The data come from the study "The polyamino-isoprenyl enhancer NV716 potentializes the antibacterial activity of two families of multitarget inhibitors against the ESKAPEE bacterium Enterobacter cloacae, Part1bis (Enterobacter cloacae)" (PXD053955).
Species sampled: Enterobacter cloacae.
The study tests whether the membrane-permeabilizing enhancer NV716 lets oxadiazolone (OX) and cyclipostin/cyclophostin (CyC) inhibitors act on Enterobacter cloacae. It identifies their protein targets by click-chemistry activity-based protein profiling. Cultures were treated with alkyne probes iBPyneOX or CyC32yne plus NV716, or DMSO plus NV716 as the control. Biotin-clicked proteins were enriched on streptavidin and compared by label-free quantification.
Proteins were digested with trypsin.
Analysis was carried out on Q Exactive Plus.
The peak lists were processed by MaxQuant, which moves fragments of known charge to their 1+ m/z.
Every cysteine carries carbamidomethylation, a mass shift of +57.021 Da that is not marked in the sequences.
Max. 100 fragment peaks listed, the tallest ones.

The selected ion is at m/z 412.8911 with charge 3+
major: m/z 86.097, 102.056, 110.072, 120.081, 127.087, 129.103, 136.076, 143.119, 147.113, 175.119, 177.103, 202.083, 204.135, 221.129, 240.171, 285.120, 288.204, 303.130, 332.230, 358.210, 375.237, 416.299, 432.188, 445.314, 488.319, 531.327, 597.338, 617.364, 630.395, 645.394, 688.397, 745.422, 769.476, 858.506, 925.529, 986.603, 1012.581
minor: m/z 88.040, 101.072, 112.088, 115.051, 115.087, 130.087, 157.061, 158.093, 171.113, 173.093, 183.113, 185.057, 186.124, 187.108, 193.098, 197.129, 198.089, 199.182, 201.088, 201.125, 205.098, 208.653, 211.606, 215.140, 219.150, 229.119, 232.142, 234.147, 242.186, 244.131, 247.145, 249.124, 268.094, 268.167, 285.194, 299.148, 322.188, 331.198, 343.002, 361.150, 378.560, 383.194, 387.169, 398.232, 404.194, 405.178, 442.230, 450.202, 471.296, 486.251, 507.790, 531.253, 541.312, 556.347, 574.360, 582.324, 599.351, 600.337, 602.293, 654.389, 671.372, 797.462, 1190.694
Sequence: SNTFVAELK[Carbamyl]GK
Match confidence: probable, 90%
Lower-ranked matches: none
Chemical formula: C54H89N15O18; Calculated monoisotopic mass: 1235.6510 Da; Precursor error: +0.4 ppm; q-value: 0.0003; Protein: Malate dehydrogenase (mdh, A0A7H8UCD5); Location: 154-164; Precursor neutral mass: 1235.651 Da
Fragment annotation: Imm-F (120.08), Imm-L/I (86.10), y1-H2O (129.10), y2 (204.14), Imm-E (102.06), b3-H2O (285.12), b3 (303.13), b4-H2O (432.19), y3 (375.24), y4 (488.32), b2 (202.08), y3-NH3 (358.21), y1 (147.11), y5 (617.36), y6 (688.40), b5-H2O (531.25), b4 (450.20), b6-H2O (602.29), y2-NH3 (187.11), y1-NH3 (130.09), y4-NH3 (471.30), y5-NH3 (600.34), y5-H2O (599.35), y2-H2O (186.12), y6-NH3 (671.37), b2-NH3 (185.06)